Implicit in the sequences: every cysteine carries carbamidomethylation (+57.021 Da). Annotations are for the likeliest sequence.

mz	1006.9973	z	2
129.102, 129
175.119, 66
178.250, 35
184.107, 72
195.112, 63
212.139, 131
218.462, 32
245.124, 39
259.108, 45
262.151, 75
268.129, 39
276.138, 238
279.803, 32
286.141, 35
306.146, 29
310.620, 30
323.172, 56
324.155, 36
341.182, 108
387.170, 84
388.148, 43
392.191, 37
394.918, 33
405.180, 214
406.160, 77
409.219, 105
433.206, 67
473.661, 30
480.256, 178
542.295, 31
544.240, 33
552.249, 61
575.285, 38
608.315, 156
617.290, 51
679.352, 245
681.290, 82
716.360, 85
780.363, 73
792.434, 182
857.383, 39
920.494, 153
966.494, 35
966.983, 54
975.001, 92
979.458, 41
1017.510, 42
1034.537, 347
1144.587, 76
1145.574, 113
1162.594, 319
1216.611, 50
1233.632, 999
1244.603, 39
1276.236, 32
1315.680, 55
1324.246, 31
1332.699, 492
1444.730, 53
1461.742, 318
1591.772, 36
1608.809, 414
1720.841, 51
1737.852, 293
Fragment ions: 175.12 -> y1, 212.14 -> b2-CH4SO, 245.12 -> y2-NH3, 259.11 -> b2-NH3, 262.15 -> y2, 276.14 -> b2, 306.15 -> int. AFS, 341.18 -> b3-CH4SO, 387.17 -> b3-H2O, 388.15 -> int. Q(+0.98)FE-H2O, 392.19 -> y3-NH3, 405.18 -> b3, 406.16 -> int. Q(+0.98)FE, 409.22 -> y3, 480.26 -> y4, 552.25 -> b4, 608.32 -> y5, 617.29 -> b5-CH4SO, 679.35 -> y6, 681.29 -> b5, 716.36 -> b6-CH4SO, 780.36 -> b6, 792.43 -> y7, 920.49 -> y8, 975.00 -> precursor-CH4SO 2+, 979.46 -> b8, 1017.51 -> y9-NH3, 1034.54 -> y9, 1144.59 -> y10-H2O, 1145.57 -> y10-NH3, 1162.59 -> y10, 1216.61 -> y11-NH3, 1233.63 -> y11, 1315.68 -> y12-NH3, 1332.70 -> y12, 1461.74 -> y13, 1591.77 -> y14-NH3, 1608.81 -> y14, 1720.84 -> y15-NH3, 1737.85 -> y15
Rank 1: M(+15.99)KQ(+0.98)FEVAQNQLAQAFSR [firm]
Formula: C87H137N25O28S
Calculated mass: 2011.9786 Da
Error: +0.7 ppm
Explained intensity: 85%
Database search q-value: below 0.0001
Measured neutral mass: 2011.980 Da

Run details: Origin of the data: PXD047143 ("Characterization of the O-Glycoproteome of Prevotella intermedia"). Organism: Prevotella intermedia ATCC 25611 = DSM 20706. The sample: strain: ATCC 25611. Digestion enzyme: trypsin. Spectrometer: Orbitrap Fusion Lumos.